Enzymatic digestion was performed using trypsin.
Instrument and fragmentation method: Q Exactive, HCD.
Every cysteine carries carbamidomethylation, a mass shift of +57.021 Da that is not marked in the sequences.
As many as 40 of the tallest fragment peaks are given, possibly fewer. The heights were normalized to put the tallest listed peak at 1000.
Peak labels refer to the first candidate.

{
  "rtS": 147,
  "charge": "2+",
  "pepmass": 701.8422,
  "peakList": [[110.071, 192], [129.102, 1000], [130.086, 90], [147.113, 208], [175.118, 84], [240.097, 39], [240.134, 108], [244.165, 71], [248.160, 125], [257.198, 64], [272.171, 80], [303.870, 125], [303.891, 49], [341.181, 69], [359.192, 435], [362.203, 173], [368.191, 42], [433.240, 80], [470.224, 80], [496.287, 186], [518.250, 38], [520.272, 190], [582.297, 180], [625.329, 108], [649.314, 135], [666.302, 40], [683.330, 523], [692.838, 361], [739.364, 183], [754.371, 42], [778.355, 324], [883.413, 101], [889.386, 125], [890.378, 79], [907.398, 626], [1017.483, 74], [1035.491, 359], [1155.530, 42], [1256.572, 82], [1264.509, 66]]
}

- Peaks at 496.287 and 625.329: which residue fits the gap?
  Observed difference: 129.042. Matching residue: glutamate (E). Residue mass: 129.043.

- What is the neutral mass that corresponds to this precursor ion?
  1401.670 Da, found by subtracting 1.00728 from the m/z and multiplying the difference by 2.

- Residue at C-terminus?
  Lysine [K].

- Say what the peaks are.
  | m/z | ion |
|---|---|
| 147.113 | y1 |
| 248.160 | y2 |
| 362.203 | y4 |
| 433.240 | y5 |
| 520.272 | y6 |
| 649.314 | y7 |
| 778.355 | y8 |
| 907.398 | y9 |
| 1035.491 | y10 |
| 518.250 | y10++ |
| 582.297 | y11++ |
| 240.097 | b2 |
| 368.191 | b3 |
| 496.287 | b4 |
| 625.329 | b5 |
| 754.371 | b6 |
| 883.413 | b7 |
| 1155.530 | b11 |
| 1256.572 | b12 |
| 129.102 | y1-H2O |
| 130.086 | y1-NH3 |
| 889.386 | y9-H2O |
| 890.378 | y9-NH3 |
| 1017.483 | y10-H2O |
| 692.838 | p-H2O++ |
| 257.198 | int KK |

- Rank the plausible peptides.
  [Gln->pyro-Glu]-QQKKEEESAGGTK (near certain, 99%)